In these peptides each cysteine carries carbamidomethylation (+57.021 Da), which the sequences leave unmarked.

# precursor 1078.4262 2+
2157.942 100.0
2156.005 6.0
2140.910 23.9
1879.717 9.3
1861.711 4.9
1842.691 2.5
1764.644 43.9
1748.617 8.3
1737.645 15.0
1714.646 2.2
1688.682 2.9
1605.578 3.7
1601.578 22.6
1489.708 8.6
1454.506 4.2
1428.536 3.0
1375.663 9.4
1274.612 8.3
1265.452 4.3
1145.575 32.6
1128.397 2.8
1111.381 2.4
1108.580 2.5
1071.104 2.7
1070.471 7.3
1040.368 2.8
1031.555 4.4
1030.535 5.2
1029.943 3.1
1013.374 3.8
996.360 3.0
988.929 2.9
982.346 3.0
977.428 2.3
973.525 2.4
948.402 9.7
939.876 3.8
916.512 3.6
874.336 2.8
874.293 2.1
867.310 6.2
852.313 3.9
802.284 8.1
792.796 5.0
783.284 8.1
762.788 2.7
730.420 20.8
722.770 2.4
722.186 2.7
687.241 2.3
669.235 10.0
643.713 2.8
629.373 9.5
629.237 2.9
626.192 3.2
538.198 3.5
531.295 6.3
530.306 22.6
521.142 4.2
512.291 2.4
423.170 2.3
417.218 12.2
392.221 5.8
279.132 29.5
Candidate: MSCMDNKDGSCSVEYIPY (strong)
Theoretical neutral mass: 2154.8366 Da; Error: +0.6 ppm; Explained intensity: 22%; Backbone bonds with an ion: 7 of 17; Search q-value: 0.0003; Taxon: Homo sapiens; Measured neutral mass: 2154.838 Da; Termini: one end was not made by the enzyme
Identified fragments: 279.132 [y2] | 392.221 [y3] | 643.713 [b11 2+] | 687.241 [b12 2+] | 722.186 [b6-NH3] | 867.310 [b7] | 874.293 [b15-NH3 2+] | 982.346 [b8] | 1454.506 [b13-H2O] | 1601.578 [b14] | 1764.644 [b15]

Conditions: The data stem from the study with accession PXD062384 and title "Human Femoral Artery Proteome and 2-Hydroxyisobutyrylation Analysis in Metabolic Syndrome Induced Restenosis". The sample derives from Homo sapiens. The peptides come from proteins digested with trypsin. The measurements were made on timsTOF Pro. Fragment peaks have been charge-reduced to 1+ wherever their charge could be determined.